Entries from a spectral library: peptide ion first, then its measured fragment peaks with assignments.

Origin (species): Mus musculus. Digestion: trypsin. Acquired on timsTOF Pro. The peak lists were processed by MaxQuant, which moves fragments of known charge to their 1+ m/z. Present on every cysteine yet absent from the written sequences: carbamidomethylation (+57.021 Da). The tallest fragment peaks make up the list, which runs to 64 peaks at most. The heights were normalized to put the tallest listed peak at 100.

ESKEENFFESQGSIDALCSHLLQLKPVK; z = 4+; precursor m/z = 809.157
343.231  21 (y_3)
424.180  7 (b_7-NH3(2+))
471.320  11
484.196  5
492.206  8 (internal-FESQ)
562.232  5 (b_9-NH3(2+))
567.244  6
572.231  5
585.252  6 (b_5-H2O)
600.255  5
603.263  12 (b_5)
605.247  7 (b_10-H2O(2+))
642.277  4
665.267  4
667.268  4
681.383  7
682.269  12
699.289  7 (b_6-H2O)
700.295  9
713.475  5
717.303  15 (b_6)
718.421  7 (y_12(2+))
735.335  5
753.943  12 (y_13(2+))
795.363  4
818.364  4
825.554  10 (y_7)
829.338  11
846.360  14 (b_7-H2O)
847.360  20
864.372  37 (b_7)
869.002  9
931.521  5 (y_17-NH3(2+))
938.640  6 (y_8)
947.396  4
993.426  8 (b_8-H2O)
994.415  7 (b_8-NH3)
1011.442  18 (b_8)
1049.075  4
1103.581  9 (y_20-NH3(2+))
1105.092  4
1105.442  7
1140.477  14 (b_9)
1162.733  4 (y_10)
1173.469  4
1209.502  5 (b_10-H2O)
1322.757  15 (y_11)
1411.588  4
1435.603  10
1507.872  11
1621.907  51 (y_14)
1632.856  4
1734.987  17 (y_15)
1822.027  23 (y_16)
1879.041  100 (y_17)
1989.075  19
1989.088  12 (y_18-H2O)
2007.107  22 (y_18)
2076.117  10 (y_19-H2O)
2094.136  23 (y_19)
2223.174  14 (y_20)
2306.076  4
2371.268  4
3180.591  5
Match confidence: 0.99